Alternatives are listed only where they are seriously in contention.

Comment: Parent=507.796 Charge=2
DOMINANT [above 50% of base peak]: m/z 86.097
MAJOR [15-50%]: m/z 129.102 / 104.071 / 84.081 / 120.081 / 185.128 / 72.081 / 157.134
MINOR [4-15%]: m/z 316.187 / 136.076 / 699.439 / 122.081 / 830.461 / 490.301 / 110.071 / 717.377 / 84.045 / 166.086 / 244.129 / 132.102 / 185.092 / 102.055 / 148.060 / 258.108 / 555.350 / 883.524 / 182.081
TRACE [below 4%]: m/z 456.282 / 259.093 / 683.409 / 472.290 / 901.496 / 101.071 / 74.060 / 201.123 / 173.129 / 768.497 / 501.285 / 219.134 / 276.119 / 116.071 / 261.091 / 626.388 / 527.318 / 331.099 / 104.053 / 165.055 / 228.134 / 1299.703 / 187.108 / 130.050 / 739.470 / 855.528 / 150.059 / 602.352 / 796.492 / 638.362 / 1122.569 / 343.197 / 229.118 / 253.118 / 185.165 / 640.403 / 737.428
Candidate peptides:
  IAIDKVVQE (confidence 99%)
Modified residues: none; Theoretical neutral mass: 1013.5757 Da; Share of listed intensity explained: 55%; Backbone bonds with an ion: 7 of 8; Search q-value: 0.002; From protein: Terminal uridylyltransferase 7 (TUT7, Q5VYS8); Order not shown by the fragments: K5-V6
Identified fragments:
| m/z | ion |
|---|---|
| 148.06 | y1 |
| 276.12 | y2 |
| 602.35 | y5 |
| 717.38 | y6 |
| 830.46 | y7 |
| 901.50 | y8 |
| 185.13 | b2 |
| 640.40 | b6 |
| 739.47 | b7 |
| 130.05 | y1-H2O |
| 258.11 | y2-H2O |
| 259.09 | y2-NH3 |
| 157.13 | a2 |
| 201.12 | int. ID-CO |
| 228.13 | int. VQ |
| 229.12 | int. ID |
| 244.13 | int. DK |
| 343.20 | int. DKV |
| 456.28 | int. IDKV |
| 72.08 | V immonium |
| 84.05 | E-H2O immonium |
| 84.08 | K-NH3 immonium |
| 86.10 | L/I immonium |
| 101.07 | Q immonium |
| 102.06 | E immonium |

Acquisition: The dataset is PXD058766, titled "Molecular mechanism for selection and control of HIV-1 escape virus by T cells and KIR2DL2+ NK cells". Organisms in this study: Homo sapiens and Human immunodeficiency virus 1. Recorded for this sample: strain: CD4.221-C*12:02; material: B lymphoblastoid cells; treatment: HIV-1 NL4-3 PolV472A infection; genotype: virus Pol V472A mutant; time: 3 days post infection; extract: HLA class I peptides (W6/32 immunoprecipitation); fraction: odd fraction pool. The peptides went into the measurement without being digested by a protease. The mass spectrometer used for acquisition was Q Exactive HF.